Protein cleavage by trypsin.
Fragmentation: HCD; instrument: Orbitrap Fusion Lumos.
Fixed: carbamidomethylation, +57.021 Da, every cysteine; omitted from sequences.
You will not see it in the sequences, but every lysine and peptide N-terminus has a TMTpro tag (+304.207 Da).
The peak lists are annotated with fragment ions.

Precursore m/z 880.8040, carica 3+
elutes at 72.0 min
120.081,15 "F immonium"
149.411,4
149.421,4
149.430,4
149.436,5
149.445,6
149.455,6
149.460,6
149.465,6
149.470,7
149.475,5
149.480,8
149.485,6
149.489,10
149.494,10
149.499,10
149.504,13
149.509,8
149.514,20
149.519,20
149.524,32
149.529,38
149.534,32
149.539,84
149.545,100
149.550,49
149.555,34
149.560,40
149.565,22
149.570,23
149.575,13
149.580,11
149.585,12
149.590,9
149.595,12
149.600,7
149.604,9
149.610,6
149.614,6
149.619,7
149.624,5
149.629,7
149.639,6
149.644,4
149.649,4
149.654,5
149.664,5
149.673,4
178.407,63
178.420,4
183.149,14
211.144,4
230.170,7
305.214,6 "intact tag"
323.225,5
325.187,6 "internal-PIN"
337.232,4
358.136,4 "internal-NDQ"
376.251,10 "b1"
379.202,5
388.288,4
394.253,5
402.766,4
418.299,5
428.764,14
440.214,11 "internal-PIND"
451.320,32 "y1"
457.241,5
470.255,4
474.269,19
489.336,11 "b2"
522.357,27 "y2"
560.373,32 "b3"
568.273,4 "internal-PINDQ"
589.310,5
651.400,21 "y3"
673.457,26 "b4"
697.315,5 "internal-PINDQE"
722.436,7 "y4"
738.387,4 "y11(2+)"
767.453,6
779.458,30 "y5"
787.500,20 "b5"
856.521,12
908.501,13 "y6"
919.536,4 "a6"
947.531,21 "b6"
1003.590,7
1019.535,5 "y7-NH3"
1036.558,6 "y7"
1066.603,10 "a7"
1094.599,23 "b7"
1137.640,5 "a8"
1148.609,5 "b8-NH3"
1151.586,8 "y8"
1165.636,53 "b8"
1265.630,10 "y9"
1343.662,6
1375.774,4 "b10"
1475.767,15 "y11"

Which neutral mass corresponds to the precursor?
The m/z less the proton mass (1.00728), all multiplied by 3, is 2639.390 Da.

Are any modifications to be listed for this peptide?
No reportable modification.

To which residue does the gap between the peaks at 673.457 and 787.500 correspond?
The interval measures 114.043 and matches asparagine (N), residue mass 114.043.

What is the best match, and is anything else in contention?
ALALNCFAPINDQEGAEAK
Posterior probability: 0.99

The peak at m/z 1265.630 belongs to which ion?
m/z 1265.630 corresponds to y9, i.e. the last 9 residues (NDQEGAEAK), charge 1+.

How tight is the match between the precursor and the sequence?
Computed m/z 880.8031, giving +1.0 ppm error.